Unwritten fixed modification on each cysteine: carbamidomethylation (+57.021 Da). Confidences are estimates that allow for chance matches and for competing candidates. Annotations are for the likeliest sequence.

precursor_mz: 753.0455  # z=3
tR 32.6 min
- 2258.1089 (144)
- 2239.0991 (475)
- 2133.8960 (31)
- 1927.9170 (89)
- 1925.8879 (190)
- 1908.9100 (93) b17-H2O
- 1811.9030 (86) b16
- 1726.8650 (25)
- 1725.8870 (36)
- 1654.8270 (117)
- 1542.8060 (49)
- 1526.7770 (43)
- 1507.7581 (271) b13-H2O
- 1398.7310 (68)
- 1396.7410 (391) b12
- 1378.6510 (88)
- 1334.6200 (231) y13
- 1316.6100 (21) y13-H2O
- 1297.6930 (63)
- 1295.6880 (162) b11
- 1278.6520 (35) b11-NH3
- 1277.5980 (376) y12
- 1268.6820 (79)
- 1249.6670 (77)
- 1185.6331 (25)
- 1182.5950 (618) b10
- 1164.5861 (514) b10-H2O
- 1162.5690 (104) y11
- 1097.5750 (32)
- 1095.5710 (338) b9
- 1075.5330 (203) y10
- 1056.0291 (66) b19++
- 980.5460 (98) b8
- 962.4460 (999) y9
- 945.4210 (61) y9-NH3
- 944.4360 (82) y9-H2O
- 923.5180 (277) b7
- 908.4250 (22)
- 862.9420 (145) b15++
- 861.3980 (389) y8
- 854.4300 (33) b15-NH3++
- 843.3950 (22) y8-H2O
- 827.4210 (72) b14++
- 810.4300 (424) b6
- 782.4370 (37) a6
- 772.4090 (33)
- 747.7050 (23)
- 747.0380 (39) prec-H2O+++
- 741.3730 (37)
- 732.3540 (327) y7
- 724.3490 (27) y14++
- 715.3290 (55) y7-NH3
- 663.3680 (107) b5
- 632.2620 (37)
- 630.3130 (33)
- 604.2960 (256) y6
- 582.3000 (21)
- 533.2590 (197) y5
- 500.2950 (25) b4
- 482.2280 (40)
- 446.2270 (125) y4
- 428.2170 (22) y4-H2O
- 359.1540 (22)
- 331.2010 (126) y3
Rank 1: RPVFYFIGDSITEQASDPSK (high)
Precursor error: +3.7 ppm
Explained intensity: 80%
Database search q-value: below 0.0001
Organism: Phytophthora nicotianae
Order not shown by the fragments: R1-F4, P18-S19

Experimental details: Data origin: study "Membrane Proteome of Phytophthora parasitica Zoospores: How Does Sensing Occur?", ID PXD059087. Organism of origin: Phytophthora nicotianae. Recorded for this sample: material: zoospore flagella membrane fraction; time: zoospore stage; medium: V8 liquid medium, then 2% water agar for 7 days, zoospores released in water; extract: membrane-enriched (Mem-PER), SDS-PAGE gel band in-gel tryptic digest. Enzyme used for proteolysis: trypsin. Measurements were performed with timsTOF Pro as the instrument.